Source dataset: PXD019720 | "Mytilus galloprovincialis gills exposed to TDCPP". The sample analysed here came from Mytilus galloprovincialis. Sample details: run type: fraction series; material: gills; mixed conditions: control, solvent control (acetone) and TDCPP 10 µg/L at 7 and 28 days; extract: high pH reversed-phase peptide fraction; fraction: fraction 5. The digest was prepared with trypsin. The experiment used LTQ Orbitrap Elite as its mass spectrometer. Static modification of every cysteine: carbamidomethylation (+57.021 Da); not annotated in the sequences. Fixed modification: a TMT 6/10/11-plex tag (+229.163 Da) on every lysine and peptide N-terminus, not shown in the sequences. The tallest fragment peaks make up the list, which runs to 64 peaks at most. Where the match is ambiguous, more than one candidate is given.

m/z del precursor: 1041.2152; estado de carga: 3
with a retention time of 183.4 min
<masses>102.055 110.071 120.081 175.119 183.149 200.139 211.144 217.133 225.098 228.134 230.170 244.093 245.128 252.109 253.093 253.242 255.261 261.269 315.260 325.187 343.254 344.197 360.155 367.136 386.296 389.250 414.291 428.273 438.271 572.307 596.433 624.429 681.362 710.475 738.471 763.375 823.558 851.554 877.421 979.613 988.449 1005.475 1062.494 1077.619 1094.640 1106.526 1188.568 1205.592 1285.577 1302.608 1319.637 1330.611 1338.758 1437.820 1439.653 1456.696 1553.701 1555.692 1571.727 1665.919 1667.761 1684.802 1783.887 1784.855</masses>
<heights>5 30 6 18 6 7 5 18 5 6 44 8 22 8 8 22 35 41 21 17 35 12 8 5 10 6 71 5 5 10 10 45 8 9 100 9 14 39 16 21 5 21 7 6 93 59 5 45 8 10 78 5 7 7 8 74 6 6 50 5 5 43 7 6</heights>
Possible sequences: {"LAPINIQDPFVLDHNVTQNMNETIR": "near certain"}
Mass error: +0.3 ppm
Matched intensity: 88%
Cleavages seen: 19 of 24
From protein: Speckle targeted PIP5K1A-regulated poly(A) polymerase (MGAL_10B014408, A0A8B6EVB3)
Location: 666-690
Observed mass: 3120.624 Da
Peak annotations: 175.119 y1, 389.250 y3, 763.375 y6, 877.421 y7, 1005.475 y8, 1106.526 y9, 1205.592 y10, 1319.637 y11, 1456.696 y12, 1571.727 y13, 1684.802 y14, 1783.887 y15, 343.254 b1, 414.291 b2, 624.429 b4, 738.471 b5, 851.554 b6, 979.613 b7, 1094.640 b8, 1338.758 b10, 1437.820 b11, 988.449 y8-NH3, 1188.568 y10-NH3, 1302.608 y11-NH3, 1553.701 y13-H2O, 1077.619 b8-NH3, 315.260 a1, 386.296 a2, 596.433 a4, 710.475 a5, 823.558 a6, 183.149 int. PI-CO, 200.139 int. IN-CO, 211.144 int. PI, 217.133 int. PF-CO, 225.098 int. DH-CO, 228.134 int. IN, 244.093 int. QD, 245.128 int. PF, 252.109 int. HN, 253.093 int. DH, 325.187 int. PIN, 344.197 int. PFV, 360.155 int. DPF, 367.136 int. DHN, 438.271 int. PINI, 572.307 int. PFVLD, 102.055 E immonium, 110.071 H immonium, 120.081 F immonium, 230.170 intact tag